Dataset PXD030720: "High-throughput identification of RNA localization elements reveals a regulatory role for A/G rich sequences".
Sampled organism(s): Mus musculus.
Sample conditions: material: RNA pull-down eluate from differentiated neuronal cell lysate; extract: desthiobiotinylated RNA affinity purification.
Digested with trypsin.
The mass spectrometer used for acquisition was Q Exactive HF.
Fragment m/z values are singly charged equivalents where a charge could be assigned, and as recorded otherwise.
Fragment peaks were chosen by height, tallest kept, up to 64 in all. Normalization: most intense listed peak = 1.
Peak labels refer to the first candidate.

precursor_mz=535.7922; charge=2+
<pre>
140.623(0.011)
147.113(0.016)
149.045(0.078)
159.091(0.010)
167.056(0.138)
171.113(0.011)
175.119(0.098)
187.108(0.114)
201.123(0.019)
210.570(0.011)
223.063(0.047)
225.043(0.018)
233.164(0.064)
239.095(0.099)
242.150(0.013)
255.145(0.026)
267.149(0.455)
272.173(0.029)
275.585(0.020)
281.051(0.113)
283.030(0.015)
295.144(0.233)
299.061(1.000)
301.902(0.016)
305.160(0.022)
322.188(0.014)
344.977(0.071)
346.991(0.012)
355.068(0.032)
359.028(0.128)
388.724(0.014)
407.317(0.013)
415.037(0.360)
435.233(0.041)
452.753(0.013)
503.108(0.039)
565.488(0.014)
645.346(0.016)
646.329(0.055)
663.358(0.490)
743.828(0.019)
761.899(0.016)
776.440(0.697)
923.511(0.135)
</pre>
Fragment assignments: 175.119 y1 | 322.188 y2 | 663.358 y5 | 776.440 y6 | 388.724 y6++ | 923.511 y7 | 295.144 b2 | 305.160 y2-NH3 | 646.329 y5-NH3 | 267.149 a2 | 242.150 int. IQ
Leading candidate: FFIQNVFR
Certainty: 99%
Modified residues: none
Calculated mass: 1069.5709 Da
Error: -1.0 ppm
Share of listed intensity explained: 46%
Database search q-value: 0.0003
Organism: Mus musculus
Neutral mass: 1069.570 Da